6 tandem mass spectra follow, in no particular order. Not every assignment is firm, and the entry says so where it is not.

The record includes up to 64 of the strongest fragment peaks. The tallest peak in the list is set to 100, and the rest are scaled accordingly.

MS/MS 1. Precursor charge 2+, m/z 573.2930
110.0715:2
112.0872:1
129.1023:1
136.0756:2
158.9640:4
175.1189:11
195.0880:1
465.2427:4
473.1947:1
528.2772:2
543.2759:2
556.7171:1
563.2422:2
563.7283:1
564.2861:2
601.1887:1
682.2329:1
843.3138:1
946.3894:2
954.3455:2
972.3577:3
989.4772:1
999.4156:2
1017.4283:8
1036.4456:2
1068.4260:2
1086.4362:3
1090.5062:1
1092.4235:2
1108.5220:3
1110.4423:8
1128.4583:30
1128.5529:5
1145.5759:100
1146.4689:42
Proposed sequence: no reliable match
Neutral mass: 1144.571 Da

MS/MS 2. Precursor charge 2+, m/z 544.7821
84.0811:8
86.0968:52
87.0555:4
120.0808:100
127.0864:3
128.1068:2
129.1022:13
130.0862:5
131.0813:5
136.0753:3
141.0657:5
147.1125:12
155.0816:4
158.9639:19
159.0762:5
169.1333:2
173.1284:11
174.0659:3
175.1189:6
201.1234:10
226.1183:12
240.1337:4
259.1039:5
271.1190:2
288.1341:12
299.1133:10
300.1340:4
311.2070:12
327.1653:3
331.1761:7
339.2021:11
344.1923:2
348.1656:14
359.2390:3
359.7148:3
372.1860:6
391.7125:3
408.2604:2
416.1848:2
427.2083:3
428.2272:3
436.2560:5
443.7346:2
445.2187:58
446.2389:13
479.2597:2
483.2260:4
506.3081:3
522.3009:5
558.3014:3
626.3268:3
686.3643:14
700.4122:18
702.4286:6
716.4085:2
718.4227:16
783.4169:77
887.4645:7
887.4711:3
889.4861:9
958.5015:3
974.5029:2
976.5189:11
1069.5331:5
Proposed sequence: unknown
Neutral mass: 1087.550 Da

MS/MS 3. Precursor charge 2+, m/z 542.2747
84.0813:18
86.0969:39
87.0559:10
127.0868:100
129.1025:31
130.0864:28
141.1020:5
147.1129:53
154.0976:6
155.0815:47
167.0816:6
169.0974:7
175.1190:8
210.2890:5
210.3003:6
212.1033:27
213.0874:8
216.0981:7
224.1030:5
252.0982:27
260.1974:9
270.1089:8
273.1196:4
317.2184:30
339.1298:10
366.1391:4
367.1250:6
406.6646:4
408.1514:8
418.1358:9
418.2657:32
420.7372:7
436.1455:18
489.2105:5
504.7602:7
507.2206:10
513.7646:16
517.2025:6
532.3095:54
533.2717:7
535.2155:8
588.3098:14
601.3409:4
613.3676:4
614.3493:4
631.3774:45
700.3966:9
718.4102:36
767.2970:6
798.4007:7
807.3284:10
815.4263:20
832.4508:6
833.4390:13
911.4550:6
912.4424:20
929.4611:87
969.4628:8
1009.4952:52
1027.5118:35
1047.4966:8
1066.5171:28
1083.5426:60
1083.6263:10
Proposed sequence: unidentified
Neutral mass: 1082.535 Da

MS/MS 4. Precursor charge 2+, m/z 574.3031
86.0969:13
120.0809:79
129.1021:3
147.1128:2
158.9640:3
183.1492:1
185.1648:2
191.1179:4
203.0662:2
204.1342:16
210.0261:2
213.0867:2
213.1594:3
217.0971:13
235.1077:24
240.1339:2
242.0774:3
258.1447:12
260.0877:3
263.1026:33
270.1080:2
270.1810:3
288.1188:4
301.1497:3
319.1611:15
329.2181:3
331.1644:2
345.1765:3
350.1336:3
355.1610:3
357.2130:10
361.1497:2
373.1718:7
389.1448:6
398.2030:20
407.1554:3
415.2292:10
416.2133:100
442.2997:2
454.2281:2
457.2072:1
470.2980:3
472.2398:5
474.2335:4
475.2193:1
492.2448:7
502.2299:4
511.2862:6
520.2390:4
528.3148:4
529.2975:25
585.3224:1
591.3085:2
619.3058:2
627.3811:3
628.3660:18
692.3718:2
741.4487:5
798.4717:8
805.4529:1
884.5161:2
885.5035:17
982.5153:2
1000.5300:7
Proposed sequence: unknown
Neutral mass: 1146.592 Da

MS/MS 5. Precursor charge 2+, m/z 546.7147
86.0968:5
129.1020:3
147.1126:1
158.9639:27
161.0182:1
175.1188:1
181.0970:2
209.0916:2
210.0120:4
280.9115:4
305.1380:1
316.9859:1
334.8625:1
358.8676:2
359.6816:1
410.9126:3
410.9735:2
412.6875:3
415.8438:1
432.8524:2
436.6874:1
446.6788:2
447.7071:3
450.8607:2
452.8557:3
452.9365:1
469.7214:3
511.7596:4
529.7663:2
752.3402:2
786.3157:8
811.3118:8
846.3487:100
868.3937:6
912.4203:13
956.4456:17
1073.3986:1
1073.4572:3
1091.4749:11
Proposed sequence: no confident match
Neutral mass: 1091.415 Da

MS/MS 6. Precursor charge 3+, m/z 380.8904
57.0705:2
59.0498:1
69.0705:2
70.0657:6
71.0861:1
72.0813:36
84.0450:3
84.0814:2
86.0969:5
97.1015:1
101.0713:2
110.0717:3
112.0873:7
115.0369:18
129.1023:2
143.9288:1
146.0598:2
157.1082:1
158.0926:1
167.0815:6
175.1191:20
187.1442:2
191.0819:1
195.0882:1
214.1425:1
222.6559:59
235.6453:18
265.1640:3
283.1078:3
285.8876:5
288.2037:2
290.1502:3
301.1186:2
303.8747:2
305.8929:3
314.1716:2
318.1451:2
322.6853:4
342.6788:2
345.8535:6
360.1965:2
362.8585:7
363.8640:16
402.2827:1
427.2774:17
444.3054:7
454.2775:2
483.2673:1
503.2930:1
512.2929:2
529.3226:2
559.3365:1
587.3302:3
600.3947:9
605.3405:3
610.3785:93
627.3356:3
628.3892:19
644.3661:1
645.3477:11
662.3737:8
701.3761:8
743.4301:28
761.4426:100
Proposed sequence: unidentified
Neutral mass: 1139.649 Da

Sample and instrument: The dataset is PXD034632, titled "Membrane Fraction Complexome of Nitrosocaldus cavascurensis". Sample from Candidatus Nitrosocaldus cavascurensis. The study investigates the subunit composition of the archaeal ammonia monooxygenase (AMO) complex using blue-native PAGE complexome profiling of membrane protein complexes. This dataset covers the thermophilic ammonia-oxidizing archaeon Nitrosocaldus cavascurensis, grown as a bioreactor batch culture; selected gel bands from one membrane preparation were analysed by mass spectrometry. Proteolytic enzyme: trypsin. Spectra from Q Exactive HF. Peaks come from MaxQuant's processed lists, in which most multiply charged fragments are given as 1+.